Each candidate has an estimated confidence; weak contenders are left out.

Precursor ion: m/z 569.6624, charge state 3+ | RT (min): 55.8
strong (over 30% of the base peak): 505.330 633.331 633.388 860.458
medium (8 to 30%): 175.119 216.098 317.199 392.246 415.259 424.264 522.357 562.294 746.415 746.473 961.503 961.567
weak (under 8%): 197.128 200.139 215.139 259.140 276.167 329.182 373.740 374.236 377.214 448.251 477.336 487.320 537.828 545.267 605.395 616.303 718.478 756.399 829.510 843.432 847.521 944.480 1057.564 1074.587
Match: [+304.2071]-SLQITNIANATTR
P(correct): 99%
Elemental formula: C66[13C]7H128N20[15N]2O24; Mass error: +0.4 ppm; Species: Mus musculus; Precursor neutral mass: 1705.965 Da; Specificity: one end was not made by the enzyme; Order not shown by the fragments: none
Marked peaks:
- 175.119: y1
- 197.128: IT-H2O internal
- 215.139: IT internal
- 216.098: TN internal
- 259.140: y2-NH3
- 276.167: y2
- 329.182: ITN internal
- 377.214: y3
- 392.246: b1
- 448.251: y4
- 477.336: a2
- 487.320: b2-H2O
- 505.330: b2
- 545.267: y5-NH3
- 562.294: y5
- 605.395: a3
- 616.303: y6-NH3
- 633.331: y6
- 633.388: b3
- 718.478: a4
- 746.415: y7
- 746.473: b4
- 829.510: b5-H2O
- 843.432: y8-NH3
- 847.521: b5
- 860.458: y8
- 944.480: y9-NH3
- 961.503: y9
- 961.567: b6
- 1057.564: y10-NH3
- 1074.587: y10

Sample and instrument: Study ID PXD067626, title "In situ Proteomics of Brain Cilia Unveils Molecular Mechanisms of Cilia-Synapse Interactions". The analysed material came from Mus musculus. The sample: extract: streptavidin-enriched biotinylated proteins; fraction: fraction 9. The digesting enzyme was trypsin. Acquired with HCD fragmentation.